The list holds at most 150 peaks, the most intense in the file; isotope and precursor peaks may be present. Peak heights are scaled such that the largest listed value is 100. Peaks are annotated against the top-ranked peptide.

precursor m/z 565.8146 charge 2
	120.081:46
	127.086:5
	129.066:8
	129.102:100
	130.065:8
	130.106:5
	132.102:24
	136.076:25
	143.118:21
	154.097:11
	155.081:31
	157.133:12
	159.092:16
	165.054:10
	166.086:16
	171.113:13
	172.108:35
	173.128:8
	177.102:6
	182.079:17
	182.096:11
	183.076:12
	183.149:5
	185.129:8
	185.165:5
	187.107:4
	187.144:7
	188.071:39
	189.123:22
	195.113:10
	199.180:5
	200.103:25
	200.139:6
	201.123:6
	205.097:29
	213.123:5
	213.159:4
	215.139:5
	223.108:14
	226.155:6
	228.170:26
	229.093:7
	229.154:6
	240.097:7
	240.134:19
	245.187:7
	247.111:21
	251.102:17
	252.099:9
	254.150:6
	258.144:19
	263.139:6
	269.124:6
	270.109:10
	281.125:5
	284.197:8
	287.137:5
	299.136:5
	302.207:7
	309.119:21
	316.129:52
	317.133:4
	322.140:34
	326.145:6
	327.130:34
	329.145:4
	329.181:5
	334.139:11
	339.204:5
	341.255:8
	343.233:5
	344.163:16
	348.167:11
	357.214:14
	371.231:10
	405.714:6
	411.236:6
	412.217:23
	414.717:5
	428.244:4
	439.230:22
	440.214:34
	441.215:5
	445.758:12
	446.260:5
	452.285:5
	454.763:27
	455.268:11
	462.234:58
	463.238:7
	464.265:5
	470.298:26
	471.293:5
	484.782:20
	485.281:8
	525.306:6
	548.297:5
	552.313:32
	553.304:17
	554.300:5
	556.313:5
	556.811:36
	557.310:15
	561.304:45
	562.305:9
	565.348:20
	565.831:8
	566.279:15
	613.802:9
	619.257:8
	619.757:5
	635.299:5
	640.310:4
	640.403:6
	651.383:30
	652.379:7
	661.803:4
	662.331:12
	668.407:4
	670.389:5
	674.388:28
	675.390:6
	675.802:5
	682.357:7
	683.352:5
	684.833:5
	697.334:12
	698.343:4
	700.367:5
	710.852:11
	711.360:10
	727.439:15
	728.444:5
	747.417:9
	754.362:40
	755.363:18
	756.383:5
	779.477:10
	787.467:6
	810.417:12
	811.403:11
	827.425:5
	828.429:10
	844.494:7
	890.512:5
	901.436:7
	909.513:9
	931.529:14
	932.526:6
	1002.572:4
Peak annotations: W immonium at 159.09, a2 at 172.11, b2-H2O at 182.10, b2-NH3 at 183.08, b2 at 200.10, y1 at 205.10, int SGL-H2O at 240.13, int SGL at 258.14, b3-H2O at 269.12, b3-NH3 at 270.11, int GLI at 284.20, b3 at 287.14, y2-H2O at 316.13, y2-H2O isotope at 317.13, b4-H2O at 326.15, b4-NH3 at 327.13, y5-NH3++ at 329.18, y2 at 334.14, int VKE-H2O at 339.20, int IVK at 341.26, int VKE at 357.21, int SGLI at 371.23, b5-H2O at 439.23, b5-NH3 at 440.21, b5-NH3 isotope at 441.22, b9-H2O++ at 454.76, b9-H2O++ isotope at 455.27, y3 at 462.23, y3 isotope at 463.24, int IVKE at 470.30, b6-H2O at 552.31, b6-NH3 at 553.30, precursor-H2O++ at 556.81, precursor-H2O++ isotope at 557.31, y4 at 561.30, y4 isotope at 562.31, b7-H2O at 651.38, y5 at 674.39, y5 isotope at 675.39, b8-H2O at 779.48, y6 at 787.47, y7 at 844.49, b9-NH3 at 909.51, y8 at 931.53, y8 isotope at 932.53, y9 at 1002.57
Leading candidate: QASGLIVKEW
How sure: 0.99
Lower-ranked matches: none in contention
Elemental formula: C52H83N13O15
Monoisotopic mass: 1129.6132 Da
Error: +1.3 ppm
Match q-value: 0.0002
Protein's organism: Homo sapiens
Precursor neutral mass: 1129.615 Da

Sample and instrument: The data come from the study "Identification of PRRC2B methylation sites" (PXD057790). Sample source (organism): Homo sapiens. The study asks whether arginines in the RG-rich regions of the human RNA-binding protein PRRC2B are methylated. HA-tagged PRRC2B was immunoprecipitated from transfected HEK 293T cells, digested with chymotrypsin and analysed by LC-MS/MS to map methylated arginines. The sample: strain: HEK 293T; extract: chymotrypsin digest. Digestion enzyme: chymotrypsin. The peptide ions were fragmented by HCD; the mass spectrometer was Q Exactive.